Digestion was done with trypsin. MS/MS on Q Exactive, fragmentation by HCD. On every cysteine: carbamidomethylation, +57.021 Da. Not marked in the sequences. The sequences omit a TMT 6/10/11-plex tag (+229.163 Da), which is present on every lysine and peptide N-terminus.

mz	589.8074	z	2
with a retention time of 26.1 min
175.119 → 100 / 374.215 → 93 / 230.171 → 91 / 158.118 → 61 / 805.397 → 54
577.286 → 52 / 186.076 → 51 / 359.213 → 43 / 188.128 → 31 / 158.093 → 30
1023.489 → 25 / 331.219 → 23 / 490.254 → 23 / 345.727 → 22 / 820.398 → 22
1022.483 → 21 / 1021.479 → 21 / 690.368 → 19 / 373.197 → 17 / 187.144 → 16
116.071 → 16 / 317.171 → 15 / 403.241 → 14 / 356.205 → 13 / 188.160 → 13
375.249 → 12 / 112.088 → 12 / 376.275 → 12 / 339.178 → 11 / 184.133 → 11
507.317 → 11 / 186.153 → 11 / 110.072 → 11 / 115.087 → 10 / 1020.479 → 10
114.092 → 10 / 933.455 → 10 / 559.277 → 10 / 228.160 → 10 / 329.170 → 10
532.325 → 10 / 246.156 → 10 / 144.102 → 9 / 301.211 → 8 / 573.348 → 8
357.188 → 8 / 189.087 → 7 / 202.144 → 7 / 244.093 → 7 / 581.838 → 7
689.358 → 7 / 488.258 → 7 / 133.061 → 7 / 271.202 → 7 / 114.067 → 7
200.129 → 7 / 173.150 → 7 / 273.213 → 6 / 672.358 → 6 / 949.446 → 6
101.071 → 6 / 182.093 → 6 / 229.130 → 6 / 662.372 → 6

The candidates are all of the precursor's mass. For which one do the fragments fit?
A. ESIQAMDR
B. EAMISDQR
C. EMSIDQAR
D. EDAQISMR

Answer: C
Compare the matched b and y ions: 3 for A, 3 for B, 11 for C and 3 for D.

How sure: very strong, 99%
Labelled peaks: 101.071 = immonium Q, 112.088 = immonium R-NH3, 158.093 = y1-NH3, 175.119 = y1, 229.130 = y2-NH3, 230.171 = intact tag, 244.093 = DQ internal, 246.156 = y2, 331.219 = a1, 356.205 = y3-H2O, 357.188 = y3-NH3, 359.213 = b1, 374.215 = y3, 490.254 = b2, 559.277 = b3-H2O, 577.286 = b3, 662.372 = a4, 672.358 = b4-H2O, 689.358 = y6, 690.368 = b4, 805.397 = b5, 820.398 = y7, 933.455 = b6